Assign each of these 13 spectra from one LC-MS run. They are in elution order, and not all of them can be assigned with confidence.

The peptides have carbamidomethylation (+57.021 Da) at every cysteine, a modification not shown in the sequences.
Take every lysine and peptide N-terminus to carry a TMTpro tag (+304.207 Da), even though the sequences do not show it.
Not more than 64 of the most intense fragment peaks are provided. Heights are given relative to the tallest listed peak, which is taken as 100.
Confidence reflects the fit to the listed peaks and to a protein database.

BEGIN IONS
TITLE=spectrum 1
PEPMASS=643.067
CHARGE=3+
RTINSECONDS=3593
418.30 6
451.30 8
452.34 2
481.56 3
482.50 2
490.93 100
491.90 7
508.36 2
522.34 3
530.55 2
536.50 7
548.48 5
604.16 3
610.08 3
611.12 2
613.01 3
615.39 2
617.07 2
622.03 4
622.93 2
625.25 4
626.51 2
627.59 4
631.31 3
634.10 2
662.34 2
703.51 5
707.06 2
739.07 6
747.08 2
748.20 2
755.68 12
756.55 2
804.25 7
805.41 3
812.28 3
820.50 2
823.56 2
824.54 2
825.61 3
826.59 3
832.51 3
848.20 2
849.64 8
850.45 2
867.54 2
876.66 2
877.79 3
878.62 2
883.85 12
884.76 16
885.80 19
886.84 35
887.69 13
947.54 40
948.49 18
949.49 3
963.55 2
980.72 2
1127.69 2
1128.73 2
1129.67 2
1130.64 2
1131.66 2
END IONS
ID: LWVEDPKK - 99%
Modifications: only the fixed ones | Neutral mass: 1926.179 Da | Residues whose order the peaks leave open: P6-K7
Peak annotations:
418.30 → b1
451.30 → y1
452.34 → y1+i
490.93 → y3^2
548.48 → y4^2
613.01 → y5^2
662.34 → y6^2
703.51 → b3
739.07 → b7^2
755.68 → y7^2
832.51 → b4
947.54 → b5
948.49 → b5+i
980.72 → y3

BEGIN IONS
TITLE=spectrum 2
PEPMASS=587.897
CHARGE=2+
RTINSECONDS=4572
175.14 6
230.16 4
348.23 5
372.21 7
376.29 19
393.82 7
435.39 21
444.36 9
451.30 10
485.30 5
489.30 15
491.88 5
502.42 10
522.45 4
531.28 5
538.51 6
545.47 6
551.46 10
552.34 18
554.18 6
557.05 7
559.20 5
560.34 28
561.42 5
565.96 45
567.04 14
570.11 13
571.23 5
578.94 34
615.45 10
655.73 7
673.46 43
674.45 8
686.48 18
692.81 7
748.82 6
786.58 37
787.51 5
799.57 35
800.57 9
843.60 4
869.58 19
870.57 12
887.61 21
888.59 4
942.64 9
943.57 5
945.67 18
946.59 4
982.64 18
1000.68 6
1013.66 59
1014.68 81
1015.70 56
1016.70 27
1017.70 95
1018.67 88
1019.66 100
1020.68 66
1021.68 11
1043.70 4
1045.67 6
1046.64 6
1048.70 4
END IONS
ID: ALAILTLR - 99%
Modifications: only the fixed ones | Neutral mass: 1173.779 Da | Residues whose order the peaks leave open: none
Peak annotations:
175.14 → y1
348.23 → a1
372.21 → y3-17
376.29 → b1
485.30 → y4-17
489.30 → b2
502.42 → y4
560.34 → b3
561.42 → b3+i
578.94 → precursor-18^2
615.45 → y5
673.46 → b4
674.45 → b4+i
686.48 → y6
786.58 → b5
787.51 → b5+i
799.57 → y7
800.57 → y7+i
869.58 → b6-18
870.57 → b6-18+i
887.61 → b6
888.59 → b6+i
982.64 → b7-18
1000.68 → b7

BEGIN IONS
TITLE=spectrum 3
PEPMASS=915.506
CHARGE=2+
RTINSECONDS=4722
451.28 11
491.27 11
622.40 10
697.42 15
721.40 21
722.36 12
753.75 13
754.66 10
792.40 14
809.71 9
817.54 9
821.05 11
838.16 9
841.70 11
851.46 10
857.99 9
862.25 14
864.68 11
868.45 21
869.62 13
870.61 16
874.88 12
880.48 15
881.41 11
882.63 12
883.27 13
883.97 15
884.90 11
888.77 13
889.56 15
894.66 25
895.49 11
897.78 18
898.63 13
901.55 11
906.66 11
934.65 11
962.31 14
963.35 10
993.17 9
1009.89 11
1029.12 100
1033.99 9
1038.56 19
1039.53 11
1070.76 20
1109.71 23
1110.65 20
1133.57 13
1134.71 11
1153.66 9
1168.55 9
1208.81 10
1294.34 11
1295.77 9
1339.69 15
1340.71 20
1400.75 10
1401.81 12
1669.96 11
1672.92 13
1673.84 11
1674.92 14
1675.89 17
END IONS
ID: WMVAGLGNPGLPGTR - 99%
Modifications: only the fixed ones | Neutral mass: 1828.997 Da | Residues whose order the peaks leave open: G5-L6, G7-N8, P9-L11, P12-R15
Peak annotations:
491.27 → b1
622.40 → b2
697.42 → y7
721.40 → b3
722.36 → b3+i
792.40 → b4
851.46 → y9-17
868.45 → y9
869.62 → y9+i
906.66 → precursor-18^2
1038.56 → y11
1039.53 → y11+i
1109.71 → y12
1110.65 → y12+i
1133.57 → b8
1134.71 → b8+i
1208.81 → y13
1339.69 → y14
1400.75 → b11

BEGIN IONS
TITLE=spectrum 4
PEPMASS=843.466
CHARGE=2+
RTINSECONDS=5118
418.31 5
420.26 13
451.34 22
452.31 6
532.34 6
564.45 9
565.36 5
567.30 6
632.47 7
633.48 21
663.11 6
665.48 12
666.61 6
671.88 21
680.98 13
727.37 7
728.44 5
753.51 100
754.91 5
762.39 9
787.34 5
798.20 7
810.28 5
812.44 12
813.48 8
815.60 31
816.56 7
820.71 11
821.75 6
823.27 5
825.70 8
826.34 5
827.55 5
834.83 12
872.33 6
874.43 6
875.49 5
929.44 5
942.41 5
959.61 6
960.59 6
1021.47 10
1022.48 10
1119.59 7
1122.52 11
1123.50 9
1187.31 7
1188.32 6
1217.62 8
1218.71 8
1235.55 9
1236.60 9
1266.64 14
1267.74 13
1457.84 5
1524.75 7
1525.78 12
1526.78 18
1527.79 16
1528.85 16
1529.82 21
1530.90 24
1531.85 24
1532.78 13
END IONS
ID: DFCFFTIK - 99%
Modifications: only the fixed ones | Neutral mass: 1684.917 Da | Residues whose order the peaks leave open: none
Peak annotations:
420.26 → b1
451.34 → y1
452.31 → y1+i
564.45 → y2
567.30 → b2
665.48 → y3
666.61 → y3+i
727.37 → b3
728.44 → b3+i
812.44 → y4
874.43 → b4
959.61 → y5
1021.47 → b5
1119.59 → y6
1122.52 → b6
1123.50 → b6+i
1217.62 → b7-18
1218.71 → b7-18+i
1235.55 → b7
1266.64 → y7
1267.74 → y7+i

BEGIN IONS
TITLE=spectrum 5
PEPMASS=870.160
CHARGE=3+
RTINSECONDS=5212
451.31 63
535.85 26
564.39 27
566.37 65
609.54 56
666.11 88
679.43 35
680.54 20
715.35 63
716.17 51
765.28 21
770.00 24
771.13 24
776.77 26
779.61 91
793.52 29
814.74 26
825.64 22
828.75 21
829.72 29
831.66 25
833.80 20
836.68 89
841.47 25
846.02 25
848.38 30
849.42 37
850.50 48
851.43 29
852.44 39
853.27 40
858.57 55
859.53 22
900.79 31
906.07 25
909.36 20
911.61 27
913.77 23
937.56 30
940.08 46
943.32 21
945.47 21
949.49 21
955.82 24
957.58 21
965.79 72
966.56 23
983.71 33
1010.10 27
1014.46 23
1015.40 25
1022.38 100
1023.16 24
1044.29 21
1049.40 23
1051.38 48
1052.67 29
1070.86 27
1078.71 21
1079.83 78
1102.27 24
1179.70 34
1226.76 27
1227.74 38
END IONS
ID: TSLHIVDFLVQNSGNLDK - 99%
Modifications: only the fixed ones | Neutral mass: 2607.458 Da | Residues whose order the peaks leave open: S2-D7
Peak annotations:
451.31 → y1
535.85 → b7^2
566.37 → y2
609.54 → b8^2
666.11 → b9^2
679.43 → y3
680.54 → y3+i
715.35 → b10^2
770.00 → y11^2
779.61 → b11^2
793.52 → y4
836.68 → b12^2
850.50 → y5
851.43 → y5+i
937.56 → y6
965.79 → b15^2
1022.38 → b16^2
1052.67 → b7-18
1079.83 → b17^2
1102.27 → y17^2
1179.70 → y8

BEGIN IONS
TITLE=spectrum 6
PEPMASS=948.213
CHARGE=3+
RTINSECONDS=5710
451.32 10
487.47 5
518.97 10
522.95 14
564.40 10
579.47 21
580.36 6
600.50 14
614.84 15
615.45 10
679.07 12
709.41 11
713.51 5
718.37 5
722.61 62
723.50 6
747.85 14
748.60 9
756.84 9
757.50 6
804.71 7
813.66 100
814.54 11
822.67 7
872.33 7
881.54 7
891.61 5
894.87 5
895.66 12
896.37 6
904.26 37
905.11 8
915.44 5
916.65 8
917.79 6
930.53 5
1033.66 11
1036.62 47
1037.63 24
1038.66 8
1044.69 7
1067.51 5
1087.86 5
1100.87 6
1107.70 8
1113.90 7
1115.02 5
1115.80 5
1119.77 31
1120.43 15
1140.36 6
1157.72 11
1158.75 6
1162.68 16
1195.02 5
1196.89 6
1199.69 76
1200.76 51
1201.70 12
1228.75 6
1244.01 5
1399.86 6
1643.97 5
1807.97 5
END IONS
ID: LVAGSLAGAIAQSSIYPM(ox)EVLK - 90%
Modifications: oxidation on M18 | Neutral mass: 2841.617 Da | Residues whose order the peaks leave open: L1-A7, G8-A9, S14-I15, P17-V20
Peak annotations:
451.32 → y1
518.97 → y6^2
522.95 → b9^2
564.40 → y2
579.47 → b10^2
600.50 → y7^2
614.84 → b11^2
679.07 → b12^2
713.51 → b13-18^2
722.61 → b13^2
756.84 → b14-18^2
813.66 → b15-18^2
822.67 → b15^2
904.26 → b16^2
916.65 → b7
917.79 → b7+i
1036.62 → y6
1037.63 → y6+i
1044.69 → b9
1140.36 → b20^2
1157.72 → b10
1158.75 → b10+i
1196.89 → b21^2
1199.69 → y7
1200.76 → y7+i
1228.75 → b11
1399.86 → y9
1643.97 → b15

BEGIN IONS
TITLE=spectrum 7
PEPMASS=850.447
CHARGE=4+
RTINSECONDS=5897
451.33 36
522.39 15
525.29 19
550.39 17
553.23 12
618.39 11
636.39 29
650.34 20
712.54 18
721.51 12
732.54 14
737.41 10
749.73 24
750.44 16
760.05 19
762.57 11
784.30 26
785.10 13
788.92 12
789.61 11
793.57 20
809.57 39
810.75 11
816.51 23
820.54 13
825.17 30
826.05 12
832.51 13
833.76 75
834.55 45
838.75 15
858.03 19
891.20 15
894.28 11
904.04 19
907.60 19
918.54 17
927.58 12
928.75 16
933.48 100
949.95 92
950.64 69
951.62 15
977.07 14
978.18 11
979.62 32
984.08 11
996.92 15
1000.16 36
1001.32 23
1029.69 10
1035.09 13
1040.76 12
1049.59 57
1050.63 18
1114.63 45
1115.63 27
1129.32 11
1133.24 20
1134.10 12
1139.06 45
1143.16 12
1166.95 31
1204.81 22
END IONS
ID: YLSWFLPTEGSVPPPLSSSPGGTSPSPPPR - 90%
Modifications: only the fixed ones | Neutral mass: 3397.759 Da | Residues whose order the peaks leave open: Y1-L6, P7-E9, G10-S11, L16-S19, P20-T23, S26-R30
Peak annotations:
553.23 → y5
650.34 → y6
712.54 → y15^2
737.41 → y7
809.57 → y17^2
858.03 → y18^2
907.60 → y19^2
979.62 → y21^2
1049.59 → y11
1050.63 → y11+i
1114.63 → b6
1115.63 → b6+i
1143.16 → y24^2
1166.95 → b19-18^2

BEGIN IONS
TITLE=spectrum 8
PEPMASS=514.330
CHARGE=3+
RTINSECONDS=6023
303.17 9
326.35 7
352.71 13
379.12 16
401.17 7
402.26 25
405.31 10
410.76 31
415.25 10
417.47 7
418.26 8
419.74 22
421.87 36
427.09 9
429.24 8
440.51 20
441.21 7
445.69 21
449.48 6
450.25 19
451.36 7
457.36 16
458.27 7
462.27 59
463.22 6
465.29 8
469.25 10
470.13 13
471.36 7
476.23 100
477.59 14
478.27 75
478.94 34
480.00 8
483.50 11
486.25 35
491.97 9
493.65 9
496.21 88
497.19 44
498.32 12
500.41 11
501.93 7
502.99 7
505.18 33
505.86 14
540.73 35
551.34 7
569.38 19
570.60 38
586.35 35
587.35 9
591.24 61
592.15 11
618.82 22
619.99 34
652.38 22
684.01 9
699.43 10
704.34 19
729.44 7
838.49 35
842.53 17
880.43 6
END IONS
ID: LVPDLLAIVQR - 90%
Modifications: only the fixed ones | Neutral mass: 1539.968 Da | Residues whose order the peaks leave open: V2-D4, A7-I8
Peak annotations:
303.17 → y2
402.26 → y3
418.26 → b1
421.87 → b5^2
478.27 → b6^2
570.60 → b8^2
586.35 → y5 or a3
619.99 → b9^2
684.01 → b10^2
699.43 → y6
729.44 → b4
842.53 → b5

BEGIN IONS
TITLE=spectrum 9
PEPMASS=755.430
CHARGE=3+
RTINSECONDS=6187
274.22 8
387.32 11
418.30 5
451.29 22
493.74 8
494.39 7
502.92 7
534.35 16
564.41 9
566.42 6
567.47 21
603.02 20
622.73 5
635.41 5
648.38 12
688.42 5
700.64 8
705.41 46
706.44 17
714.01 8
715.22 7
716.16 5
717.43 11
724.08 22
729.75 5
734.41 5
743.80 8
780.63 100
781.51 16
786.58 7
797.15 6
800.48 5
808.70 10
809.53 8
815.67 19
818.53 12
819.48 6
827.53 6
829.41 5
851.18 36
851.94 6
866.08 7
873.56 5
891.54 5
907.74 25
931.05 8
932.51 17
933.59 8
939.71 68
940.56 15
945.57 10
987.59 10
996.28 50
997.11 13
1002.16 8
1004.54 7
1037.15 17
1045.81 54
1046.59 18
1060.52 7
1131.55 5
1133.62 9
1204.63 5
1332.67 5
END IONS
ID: LWISSLEAQNLGNFIVR - 99%
Modifications: only the fixed ones | Neutral mass: 2263.268 Da | Residues whose order the peaks leave open: W2-I3
Peak annotations:
274.22 → y2
387.32 → y3
418.30 → b1
534.35 → y4
566.42 → y10^2
567.47 → b7^2
603.02 → b8^2
648.38 → y5
688.42 → y6-17
705.41 → y6
706.44 → y6+i
717.43 → b3
724.08 → b10^2
780.63 → b11^2
786.58 → b4-18
818.53 → y7
819.48 → y7+i
866.08 → b13^2
873.56 → b5-18
891.54 → b5
932.51 → y8
933.59 → y8+i
939.71 → b14^2
996.28 → b15^2
1004.54 → b6
1045.81 → b16^2
1060.52 → y9
1131.55 → y10
1133.62 → b7
1204.63 → b8
1332.67 → b9

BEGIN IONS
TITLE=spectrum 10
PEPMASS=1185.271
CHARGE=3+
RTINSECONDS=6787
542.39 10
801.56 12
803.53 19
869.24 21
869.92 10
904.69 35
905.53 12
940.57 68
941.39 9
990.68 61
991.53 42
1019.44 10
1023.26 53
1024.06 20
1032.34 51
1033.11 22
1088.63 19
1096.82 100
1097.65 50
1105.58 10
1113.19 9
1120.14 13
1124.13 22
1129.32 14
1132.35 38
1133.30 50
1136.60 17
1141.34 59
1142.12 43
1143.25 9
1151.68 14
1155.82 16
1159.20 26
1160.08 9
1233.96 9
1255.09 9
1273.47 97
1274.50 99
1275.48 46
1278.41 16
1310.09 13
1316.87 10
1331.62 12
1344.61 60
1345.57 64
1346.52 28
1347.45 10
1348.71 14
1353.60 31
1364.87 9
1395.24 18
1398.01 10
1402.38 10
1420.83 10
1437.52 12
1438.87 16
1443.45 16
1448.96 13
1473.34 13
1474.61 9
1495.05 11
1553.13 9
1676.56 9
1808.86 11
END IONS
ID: ALALGASTVM(ox)MGSLLAATTEAPGEYFFSDGVR - 35%; or ALALGASTVMM(ox)GSLLAATTEAPGEYFFSDGVR - 25%
Too few site-determining ions to place the modification firmly.
Neutral mass: 3552.791 Da
Peak annotations, assuming the first:
542.39 → b3-18
801.56 → b6
904.69 → b16^2
990.68 → b18^2 or y8
1032.34 → b19-18^2
1088.63 → b9
1096.82 → b20-18^2
1105.58 → b20^2
1132.35 → b21-18^2
1141.34 → b21^2
1233.96 → y23^2
1273.47 → y11
1344.61 → y12
1348.71 → b11-18

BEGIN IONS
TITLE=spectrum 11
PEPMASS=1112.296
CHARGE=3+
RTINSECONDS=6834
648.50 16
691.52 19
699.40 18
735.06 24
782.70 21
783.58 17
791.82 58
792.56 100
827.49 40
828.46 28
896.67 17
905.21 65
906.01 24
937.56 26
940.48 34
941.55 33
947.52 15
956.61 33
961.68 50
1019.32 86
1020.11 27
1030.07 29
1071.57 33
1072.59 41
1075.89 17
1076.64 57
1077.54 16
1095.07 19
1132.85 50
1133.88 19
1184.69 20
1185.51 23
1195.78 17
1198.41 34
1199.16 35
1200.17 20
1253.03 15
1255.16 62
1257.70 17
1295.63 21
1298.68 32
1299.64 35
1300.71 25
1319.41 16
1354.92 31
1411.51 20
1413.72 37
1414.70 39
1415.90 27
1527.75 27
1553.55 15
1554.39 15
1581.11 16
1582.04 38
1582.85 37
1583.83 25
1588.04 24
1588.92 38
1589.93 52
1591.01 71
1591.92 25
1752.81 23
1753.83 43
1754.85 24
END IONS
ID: AEKPLFSSNPELDNLMIQAIQVLR - 99%
Modifications: only the fixed ones | Neutral mass: 3333.866 Da | Residues whose order the peaks leave open: A1-K3, P4-L5, F6-S7, P10-E11, A19-L23
Peak annotations:
691.52 → b7^2
699.40 → y6
735.06 → b8^2
791.82 → b9^2
827.49 → y7
905.21 → b11^2
937.56 → b3
940.48 → y8
961.68 → b12^2
1019.32 → b13^2
1071.57 → y9
1075.89 → b14^2
1095.07 → y19^2
1132.85 → b15^2
1184.69 → y10
1198.41 → b16^2
1255.16 → b17^2
1298.68 → y11
1413.72 → y12
1414.70 → y12+i
1581.11 → b23^2
1752.81 → y15

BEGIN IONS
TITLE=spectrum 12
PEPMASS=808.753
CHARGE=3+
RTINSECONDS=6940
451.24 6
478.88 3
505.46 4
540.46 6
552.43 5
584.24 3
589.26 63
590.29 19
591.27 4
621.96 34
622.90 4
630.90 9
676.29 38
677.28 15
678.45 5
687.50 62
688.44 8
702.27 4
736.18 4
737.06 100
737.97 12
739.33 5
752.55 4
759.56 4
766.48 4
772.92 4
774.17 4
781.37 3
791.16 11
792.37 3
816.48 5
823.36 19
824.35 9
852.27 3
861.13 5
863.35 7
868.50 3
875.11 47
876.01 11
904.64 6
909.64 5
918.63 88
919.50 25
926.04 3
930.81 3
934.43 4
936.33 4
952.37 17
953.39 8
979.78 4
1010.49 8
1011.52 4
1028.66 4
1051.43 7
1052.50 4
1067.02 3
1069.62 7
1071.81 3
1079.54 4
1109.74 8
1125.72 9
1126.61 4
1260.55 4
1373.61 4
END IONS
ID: SAATDIFSYLVEFSPSMVR - 90%
Modifications: only the fixed ones | Neutral mass: 2423.237 Da | Residues whose order the peaks leave open: S1-I6, F7-Y9, P15-V18
Peak annotations:
589.26 → y5
590.29 → y5+i
621.96 → b9-18^2
630.90 → b9^2
676.29 → y6
677.28 → y6+i
687.50 → b10^2
737.06 → b11^2
781.37 → y13^2
823.36 → y7
824.35 → y7+i
863.35 → b6
875.11 → b13^2
918.63 → b14^2
934.43 → y8-18
952.37 → y8
953.39 → y8+i
1010.49 → b7 or b16^2
1051.43 → y9
1052.50 → y9+i
1067.02 → b17-18^2
1079.54 → b8-18
1125.72 → b18^2
1260.55 → b9
1373.61 → b10

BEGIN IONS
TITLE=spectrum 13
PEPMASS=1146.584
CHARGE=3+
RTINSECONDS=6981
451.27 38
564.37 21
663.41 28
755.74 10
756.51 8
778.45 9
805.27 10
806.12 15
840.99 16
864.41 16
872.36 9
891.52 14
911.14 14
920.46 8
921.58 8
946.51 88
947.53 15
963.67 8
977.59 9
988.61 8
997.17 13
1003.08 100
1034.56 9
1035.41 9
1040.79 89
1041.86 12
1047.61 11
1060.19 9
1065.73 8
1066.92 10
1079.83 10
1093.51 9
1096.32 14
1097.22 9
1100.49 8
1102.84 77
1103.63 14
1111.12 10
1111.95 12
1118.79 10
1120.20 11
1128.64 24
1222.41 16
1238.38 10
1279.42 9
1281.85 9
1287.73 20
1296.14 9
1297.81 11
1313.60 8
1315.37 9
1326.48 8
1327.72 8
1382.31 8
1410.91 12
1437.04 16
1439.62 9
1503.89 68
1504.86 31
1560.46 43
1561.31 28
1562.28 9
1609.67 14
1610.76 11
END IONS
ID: VSCLGVTDDGMAVATGSWDSFLKIWN - 90%
Modifications: only the fixed ones | Neutral mass: 3436.730 Da | Residues whose order the peaks leave open: V1-V6, T7-G10, A12-V13, G16-S17, W18-F21, W25-N26
Peak annotations:
805.27 → b13^2
840.99 → b14^2
864.41 → y4
891.52 → b15^2
911.14 → b16-18^2
920.46 → b6
963.67 → b17^2
977.59 → y5
1047.61 → b18-18^2
1065.73 → y16^2
1287.73 → b22^2
1439.62 → b11
1503.89 → b23^2
1560.46 → b24^2
1609.67 → b13
1610.76 → b13+i

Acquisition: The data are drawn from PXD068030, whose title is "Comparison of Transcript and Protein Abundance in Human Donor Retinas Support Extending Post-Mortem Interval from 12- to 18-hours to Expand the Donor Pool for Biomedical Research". The sample was taken from Homo sapiens. Proteins were proteolysed with trypsin. Instrument = Orbitrap Eclipse; fragmentation = CID. Low-resolution MS/MS; allow 0.5 m/z on fragment masses.